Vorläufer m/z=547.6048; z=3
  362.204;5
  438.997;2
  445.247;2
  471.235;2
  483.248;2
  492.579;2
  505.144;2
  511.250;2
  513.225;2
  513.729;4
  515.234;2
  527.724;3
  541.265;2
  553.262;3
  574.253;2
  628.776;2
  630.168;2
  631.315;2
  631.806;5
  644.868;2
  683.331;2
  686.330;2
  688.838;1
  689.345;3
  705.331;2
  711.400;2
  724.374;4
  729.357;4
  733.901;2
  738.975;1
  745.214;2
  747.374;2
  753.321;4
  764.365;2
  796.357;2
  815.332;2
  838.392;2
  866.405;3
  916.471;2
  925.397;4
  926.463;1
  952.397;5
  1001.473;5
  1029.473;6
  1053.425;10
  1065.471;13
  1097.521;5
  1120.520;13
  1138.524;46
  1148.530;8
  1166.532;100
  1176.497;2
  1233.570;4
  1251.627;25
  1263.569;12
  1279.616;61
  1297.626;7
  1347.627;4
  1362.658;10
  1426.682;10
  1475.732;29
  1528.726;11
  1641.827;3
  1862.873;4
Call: LTENDRHYHIPVF
ID confidence: very high, 99%
PTMs: none
Formula: C75H109N21O21
Monoisotopic mass: 1639.8107 Da
Precursor mass error: -11.0 ppm
Matched intensity: 66%
Backbone bonds with an ion: 10 of 12
Protein match: Inactive ubiquitin thioesterase OTULINL (OTULINL, Q9NUU6)
Residues: 344-356
Observed mass: 1639.793 Da
Order not fixed by the main ion series: N4-R6
Assignments:
y3 362.20
b8^2 515.23
b10-H2O^2 631.32
b10-NH3^2 631.81
b11^2 688.84
y11-NH3^2 705.33
b6 729.36
y12^2 764.37
b7 866.41
a8 1001.47
b8 1029.47
a9 1138.52
b9-H2O 1148.53
b9 1166.53
a10 1251.63
b10 1279.62
y10 1297.63
y11 1426.68
b12 1475.73

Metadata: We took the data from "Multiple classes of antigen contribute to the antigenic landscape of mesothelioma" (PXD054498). Origin (species): Homo sapiens. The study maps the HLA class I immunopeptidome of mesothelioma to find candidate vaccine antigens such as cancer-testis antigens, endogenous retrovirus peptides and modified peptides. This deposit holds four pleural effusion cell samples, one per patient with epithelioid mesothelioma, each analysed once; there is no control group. Sample conditions: material: pleural effusion cells; clinical group: epithelioid malignant pleural mesothelioma; extract: HLA class I peptides (W6/32 immunoprecipitation). Proteolytic digestion was not part of the sample preparation. Spectra were acquired on Bruker Daltonics timsTOF series.